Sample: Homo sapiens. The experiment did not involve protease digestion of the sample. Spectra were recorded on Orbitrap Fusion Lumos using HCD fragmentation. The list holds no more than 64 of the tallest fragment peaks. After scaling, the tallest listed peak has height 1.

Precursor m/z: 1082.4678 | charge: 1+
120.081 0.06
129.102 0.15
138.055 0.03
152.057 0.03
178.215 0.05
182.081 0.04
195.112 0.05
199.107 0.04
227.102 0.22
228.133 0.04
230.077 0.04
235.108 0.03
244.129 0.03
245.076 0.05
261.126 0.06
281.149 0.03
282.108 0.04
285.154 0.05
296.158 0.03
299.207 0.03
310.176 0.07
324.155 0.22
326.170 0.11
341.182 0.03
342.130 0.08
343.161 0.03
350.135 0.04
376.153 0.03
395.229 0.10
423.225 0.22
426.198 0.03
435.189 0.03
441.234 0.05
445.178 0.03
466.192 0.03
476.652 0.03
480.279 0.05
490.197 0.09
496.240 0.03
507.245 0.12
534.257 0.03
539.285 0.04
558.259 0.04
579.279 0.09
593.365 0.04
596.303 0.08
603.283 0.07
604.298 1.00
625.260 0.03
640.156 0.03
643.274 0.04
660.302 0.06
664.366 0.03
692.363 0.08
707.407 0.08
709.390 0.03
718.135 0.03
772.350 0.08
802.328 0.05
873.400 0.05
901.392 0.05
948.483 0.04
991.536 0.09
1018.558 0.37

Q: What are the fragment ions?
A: imm F = 120.081, y1 = 182.081, b2 = 235.108, y2 = 281.149, int. EPP = 324.155, int. PEV = 326.170, int. DEP = 342.130, b3 = 350.135, int. PPEV = 423.225, y4 = 507.245, y5 = 604.298, b7 = 802.328, a8 = 873.400, b8 = 901.392

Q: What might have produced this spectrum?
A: FSDEPPEVY [near certain]

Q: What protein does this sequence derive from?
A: Torsin-1A-interacting protein 1 (TOR1AIP1, Q5JTV8), residues 59 to 67.